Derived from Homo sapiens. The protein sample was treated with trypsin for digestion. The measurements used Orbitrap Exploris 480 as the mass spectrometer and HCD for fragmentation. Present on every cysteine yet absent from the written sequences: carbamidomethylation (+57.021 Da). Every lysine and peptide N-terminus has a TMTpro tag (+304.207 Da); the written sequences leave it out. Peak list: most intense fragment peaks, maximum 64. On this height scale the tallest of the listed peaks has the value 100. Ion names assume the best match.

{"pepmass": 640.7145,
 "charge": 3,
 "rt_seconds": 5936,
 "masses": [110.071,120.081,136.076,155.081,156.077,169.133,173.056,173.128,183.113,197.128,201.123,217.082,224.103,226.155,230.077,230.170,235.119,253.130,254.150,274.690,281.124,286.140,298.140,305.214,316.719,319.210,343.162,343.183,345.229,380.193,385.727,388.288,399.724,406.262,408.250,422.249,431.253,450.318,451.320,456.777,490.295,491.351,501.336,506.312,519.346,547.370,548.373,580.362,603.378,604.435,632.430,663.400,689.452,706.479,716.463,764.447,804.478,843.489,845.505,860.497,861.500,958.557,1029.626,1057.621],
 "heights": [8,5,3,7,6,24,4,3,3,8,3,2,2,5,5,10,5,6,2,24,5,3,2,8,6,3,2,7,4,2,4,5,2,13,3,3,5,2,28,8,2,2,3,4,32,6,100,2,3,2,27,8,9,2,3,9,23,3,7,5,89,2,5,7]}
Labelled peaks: 155.081 int(GP), 169.133 int(PV-CO), 173.056 int(GD), 173.128 int(VT-CO), 183.113 int(VT-H2O), 197.128 int(PV), 201.123 int(VT), 217.082 int(TD), 230.077 int(GDG), 254.150 int(GPV), 274.690 y2^2, 286.140 int(LGD), 305.214 cleaved tag, 343.162 int(LGDG), 406.262 b1, 451.320 y1, 491.351 a2, 501.336 b2-H2O, 519.346 b2, 548.373 y2, 604.435 a3, 632.430 b3, 663.400 y3, 689.452 b4, 764.447 y4, 804.478 b5, 843.489 b6-H2O, 845.505 y5-H2O, 861.500 b6, 958.557 b7, 1029.626 a8, 1057.621 b8
Proposed peptide: TLLGDGPVVTDPK
Probability: 99%
Modified residues: only the fixed ones; Elemental formula: C74[13C]14H148N16[15N]4O26; Share of listed intensity explained: 77%; Backbone bonds with an ion: 12 of 12; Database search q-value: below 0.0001; Source protein: Rho GDP-dissociation inhibitor 2 (ARHGDIB, P52566); Protein positions: 51-63; Taxon: Homo sapiens; Residues whose order the peaks leave open: none